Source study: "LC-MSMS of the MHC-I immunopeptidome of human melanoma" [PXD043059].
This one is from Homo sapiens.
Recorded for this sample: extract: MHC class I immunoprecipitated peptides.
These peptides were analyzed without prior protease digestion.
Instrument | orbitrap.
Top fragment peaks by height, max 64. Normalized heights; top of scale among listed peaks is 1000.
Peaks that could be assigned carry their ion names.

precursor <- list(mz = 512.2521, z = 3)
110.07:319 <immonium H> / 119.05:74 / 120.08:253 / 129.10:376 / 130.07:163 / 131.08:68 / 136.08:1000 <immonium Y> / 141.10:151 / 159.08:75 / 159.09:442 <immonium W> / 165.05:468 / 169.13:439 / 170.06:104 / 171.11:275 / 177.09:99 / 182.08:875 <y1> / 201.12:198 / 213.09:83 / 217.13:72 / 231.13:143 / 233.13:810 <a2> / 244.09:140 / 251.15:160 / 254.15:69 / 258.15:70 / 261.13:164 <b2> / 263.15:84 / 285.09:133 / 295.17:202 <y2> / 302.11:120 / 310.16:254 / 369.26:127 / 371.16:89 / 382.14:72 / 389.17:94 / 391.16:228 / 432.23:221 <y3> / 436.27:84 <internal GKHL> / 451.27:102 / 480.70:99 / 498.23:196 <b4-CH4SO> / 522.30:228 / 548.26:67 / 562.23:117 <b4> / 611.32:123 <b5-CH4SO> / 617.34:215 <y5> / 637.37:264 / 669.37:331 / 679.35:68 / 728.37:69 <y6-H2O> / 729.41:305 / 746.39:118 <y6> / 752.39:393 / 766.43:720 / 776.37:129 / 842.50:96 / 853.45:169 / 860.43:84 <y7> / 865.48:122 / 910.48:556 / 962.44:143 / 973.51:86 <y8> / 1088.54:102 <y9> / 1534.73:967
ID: M(+15.99)LWDLNEGKHLY - 99%
Modifications: oxidation on M1; Protein's organism: Homo sapiens; Precursor neutral mass: 1533.734 Da; Order not fixed by the main ion series: M1-L2, G8-K9